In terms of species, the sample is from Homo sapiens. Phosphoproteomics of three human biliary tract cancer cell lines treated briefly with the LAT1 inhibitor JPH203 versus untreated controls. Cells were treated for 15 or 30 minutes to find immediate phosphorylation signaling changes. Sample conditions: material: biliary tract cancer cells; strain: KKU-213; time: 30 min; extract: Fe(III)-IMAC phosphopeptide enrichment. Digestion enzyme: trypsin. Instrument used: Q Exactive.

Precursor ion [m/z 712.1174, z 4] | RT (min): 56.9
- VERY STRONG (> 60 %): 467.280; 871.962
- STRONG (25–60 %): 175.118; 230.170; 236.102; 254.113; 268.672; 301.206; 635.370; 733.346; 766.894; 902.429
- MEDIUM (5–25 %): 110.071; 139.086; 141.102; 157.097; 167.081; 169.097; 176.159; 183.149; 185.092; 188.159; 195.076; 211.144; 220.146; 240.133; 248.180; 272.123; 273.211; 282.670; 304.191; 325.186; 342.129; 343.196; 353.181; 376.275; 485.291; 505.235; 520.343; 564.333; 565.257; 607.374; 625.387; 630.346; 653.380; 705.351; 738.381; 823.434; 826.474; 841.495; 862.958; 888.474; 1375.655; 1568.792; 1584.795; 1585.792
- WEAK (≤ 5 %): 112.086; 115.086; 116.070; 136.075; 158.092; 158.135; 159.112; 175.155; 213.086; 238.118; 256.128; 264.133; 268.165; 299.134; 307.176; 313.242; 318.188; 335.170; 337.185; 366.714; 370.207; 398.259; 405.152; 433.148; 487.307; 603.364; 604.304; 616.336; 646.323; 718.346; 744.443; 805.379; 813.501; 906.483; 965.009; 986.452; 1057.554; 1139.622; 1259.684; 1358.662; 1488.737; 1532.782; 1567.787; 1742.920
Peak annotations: 175.12: y1 +R | 505.24: y4 +SQD | 604.30: y5 +V | 718.35: y6 +N | 805.38: y7 +S | 902.43: y8 +P | 1259.68: y9 +K(+229.16) | 630.35: y9++ | 738.38: y11++ +SE | 1532.78: y12 +G | 766.89: y12++ | 823.43: y13++ +L | 1742.92: y14 +P | 871.96: y14++ | 965.01: y16++ +SV | 301.21: b1 +(+229.16)-A | 398.26: b2 +P | 565.26: b3 +S(+79.97) | 733.35: b5 +PA | 158.09: y1-NH3 | 862.96: y14-H2O++ | 467.28: b3-H3PO4 | 564.33: b4-H3PO4 | 635.37: b5-H3PO4 | 906.48: b8-H3PO4 | 986.45: b8-H2O | 273.21: a1 | 705.35: a5 | 141.10: int(PA-CO) | 157.10: int(PS-CO) | 167.08: int(PS-H2O) | 169.10: int(PA) | 183.15: int(PL-CO) | 185.09: int(PS) | 211.14: int(PL) | 238.12: int(APS-H2O) | 254.11: int(PSS-H2O) | 256.13: int(APS) | 268.17: int(PLG) | 272.12: int(PSS) | 299.13: int(PSN) | 353.18: int(PAPS) | 433.15: int(PS(+79.97)PA) | 487.31: int(EK(+229.16)) | 841.50: int(PLGSEK(+229.16)) | 112.09: R-NH3 immonium | 230.17: whole tag
Top hit: (+229.16)-APS(+79.97)PAPSSVPLGSEK(+229.16)PSNVSQDR
ID confidence: 99%
Other candidates: none
Elemental formula: C113[13C]8H200N31[15N]2O43P | Monoisotopic mass: 2844.4424 Da | Intensity explained: 69% | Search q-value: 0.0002 | Species: Homo sapiens | Observed mass: 2844.440 Da | Order not shown by the fragments: P4-A5, P6-S7, S8-V9, S13-E14, S20-D22